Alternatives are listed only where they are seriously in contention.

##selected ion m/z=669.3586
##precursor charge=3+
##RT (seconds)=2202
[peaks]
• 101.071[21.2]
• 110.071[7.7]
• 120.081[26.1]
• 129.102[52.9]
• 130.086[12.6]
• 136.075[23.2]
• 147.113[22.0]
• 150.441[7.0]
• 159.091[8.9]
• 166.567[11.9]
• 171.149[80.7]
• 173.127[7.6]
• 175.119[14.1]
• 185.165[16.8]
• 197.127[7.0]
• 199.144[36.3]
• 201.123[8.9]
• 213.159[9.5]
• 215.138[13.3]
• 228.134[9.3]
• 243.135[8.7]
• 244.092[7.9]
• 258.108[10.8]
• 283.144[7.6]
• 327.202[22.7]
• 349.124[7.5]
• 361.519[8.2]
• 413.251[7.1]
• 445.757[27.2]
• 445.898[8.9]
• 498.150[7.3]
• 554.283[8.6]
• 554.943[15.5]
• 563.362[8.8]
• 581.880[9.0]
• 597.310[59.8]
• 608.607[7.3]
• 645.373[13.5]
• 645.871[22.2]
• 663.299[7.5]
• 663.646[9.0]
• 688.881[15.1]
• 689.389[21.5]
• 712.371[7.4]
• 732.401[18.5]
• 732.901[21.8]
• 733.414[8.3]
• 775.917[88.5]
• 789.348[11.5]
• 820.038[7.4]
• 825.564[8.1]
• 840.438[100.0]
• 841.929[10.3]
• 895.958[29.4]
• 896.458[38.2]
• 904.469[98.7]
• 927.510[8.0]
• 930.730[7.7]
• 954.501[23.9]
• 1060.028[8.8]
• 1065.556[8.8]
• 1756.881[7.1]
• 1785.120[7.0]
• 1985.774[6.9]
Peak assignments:
101.071: imm(Q)
120.081: imm(F)
129.102: y1-18
130.086: y1-17
147.113: y1
171.149: a2
199.144: b2
228.134: VQ internal
258.108: QE internal
327.202: b3
563.362: y4
645.373: y11^2
688.881: y12^2
732.401: y13^2
732.901: y13^2 iso1
775.917: y14^2
840.438: y15^2
895.958: y16-17^2
896.458: y16-17^2 iso1
904.469: y16^2
Possible peptides: {"VVQESSSGGLLDRDLFRK": "90%"}
Modifications: none
Elemental formula: C86H144N26O29
Precursor error: -2.6 ppm
Source protein: Glutaminase liver isoform, mitochondrial (GLS2, Q9UI32)
Protein's organism: Homo sapiens
Order not shown by the fragments: G8-D14, L15-R17

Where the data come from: organism=Homo sapiens. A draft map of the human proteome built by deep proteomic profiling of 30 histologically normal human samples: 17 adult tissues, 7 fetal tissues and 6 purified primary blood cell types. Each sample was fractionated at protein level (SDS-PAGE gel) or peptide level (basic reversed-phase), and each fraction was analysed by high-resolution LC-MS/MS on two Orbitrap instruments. The peptides result from digestion with trypsin. Tandem mass spectra were obtained by HCD.